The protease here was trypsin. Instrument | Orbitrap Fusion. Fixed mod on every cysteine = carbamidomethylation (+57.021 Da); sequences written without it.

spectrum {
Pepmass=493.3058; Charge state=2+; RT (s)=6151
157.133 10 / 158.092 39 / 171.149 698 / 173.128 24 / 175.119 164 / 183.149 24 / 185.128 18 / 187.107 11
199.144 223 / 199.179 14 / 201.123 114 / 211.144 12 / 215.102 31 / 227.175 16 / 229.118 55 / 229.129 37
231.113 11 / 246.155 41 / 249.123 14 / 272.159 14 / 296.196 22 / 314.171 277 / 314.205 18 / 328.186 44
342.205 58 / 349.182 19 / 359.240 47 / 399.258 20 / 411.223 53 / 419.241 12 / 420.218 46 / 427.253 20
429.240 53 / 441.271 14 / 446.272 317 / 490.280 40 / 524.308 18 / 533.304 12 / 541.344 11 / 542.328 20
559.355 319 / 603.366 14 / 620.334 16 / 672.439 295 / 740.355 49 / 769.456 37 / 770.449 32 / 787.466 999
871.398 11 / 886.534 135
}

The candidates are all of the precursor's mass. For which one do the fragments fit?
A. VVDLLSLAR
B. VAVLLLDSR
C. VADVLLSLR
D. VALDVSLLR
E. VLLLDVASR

Final answer: A, VVDLLSLAR.

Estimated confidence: 99%
Explained peaks: 175.119 = y1 +R; 246.155 = y2 +A; 359.240 = y3 +L; 446.272 = y4 +S; 559.355 = y5 +L; 672.439 = y6 +L; 787.466 = y7 +D; 886.534 = y8 +V; 199.144 = b2 +VV; 314.171 = b3 +D; 427.253 = b4 +L; 158.092 = y1-NH3; 229.129 = y2-NH3; 429.240 = y4-NH3; 541.344 = y5-H2O; 542.328 = y5-NH3; 769.456 = y7-H2O; 171.149 = a2; 399.258 = a4; 157.133 = int. LA-CO; 173.128 = int. LS-CO; 185.128 = int. LA; 187.107 = int. VD-CO; 199.179 = int. LL-CO; 201.123 = int. LS; 215.102 = int. VD; 227.175 = int. LL; 229.118 = int. DL; 272.159 = int. SLA; 296.196 = int. LLS-H2O; 314.205 = int. LLS; 328.186 = int. VDL; 441.271 = int. VDLL
Probably co-isolated: RIEPEDMIALMR (3+, m/z 491.92): 419.241 = y3; 490.280 = y4; 603.366 = y5; 740.355 = b6; 871.398 = b7